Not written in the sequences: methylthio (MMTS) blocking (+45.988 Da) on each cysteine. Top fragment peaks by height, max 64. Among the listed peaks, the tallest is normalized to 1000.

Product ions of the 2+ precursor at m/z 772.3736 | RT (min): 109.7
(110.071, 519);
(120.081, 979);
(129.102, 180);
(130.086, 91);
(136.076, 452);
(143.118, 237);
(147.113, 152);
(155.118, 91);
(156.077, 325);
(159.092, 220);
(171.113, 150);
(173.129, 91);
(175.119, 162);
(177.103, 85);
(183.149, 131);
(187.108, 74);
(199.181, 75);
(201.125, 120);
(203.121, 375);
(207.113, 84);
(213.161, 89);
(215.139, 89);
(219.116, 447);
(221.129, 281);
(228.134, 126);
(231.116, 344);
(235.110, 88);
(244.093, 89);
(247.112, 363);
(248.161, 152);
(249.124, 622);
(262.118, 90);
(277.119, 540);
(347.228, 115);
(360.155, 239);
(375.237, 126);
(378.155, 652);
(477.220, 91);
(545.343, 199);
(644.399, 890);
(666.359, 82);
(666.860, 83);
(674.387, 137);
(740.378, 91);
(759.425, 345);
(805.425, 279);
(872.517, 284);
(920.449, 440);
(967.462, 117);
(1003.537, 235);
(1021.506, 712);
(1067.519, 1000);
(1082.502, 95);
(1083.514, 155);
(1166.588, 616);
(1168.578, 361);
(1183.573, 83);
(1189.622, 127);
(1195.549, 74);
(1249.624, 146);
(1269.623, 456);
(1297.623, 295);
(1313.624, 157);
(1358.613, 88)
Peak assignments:
175.119: y1
375.237: y3
545.343: y5
674.387: y6
805.425: y7
920.449: y8
1067.519: y9
1166.588: y10
1297.623: y11
247.112: b2
378.155: b3
477.220: b4
219.116: a2
120.081: immonium F
Best hit: M[Oxidation]VMVFDMEGLSLR - moderate, 65%; else MVM[Oxidation]VFDMEGLSLR - very low, 30%
Neutral mass: 1542.733 Da

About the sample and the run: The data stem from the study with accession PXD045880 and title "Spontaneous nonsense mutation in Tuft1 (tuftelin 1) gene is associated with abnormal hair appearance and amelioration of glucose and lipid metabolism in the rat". This one is from Rattus norvegicus. Experimental condition: strain: BXH6 recombinant inbred; material: liver; genotype: Tuft1 nonsense mutant. Proteins were proteolysed with trypsin. Instrument and fragmentation method: Orbitrap Exploris 480, HCD.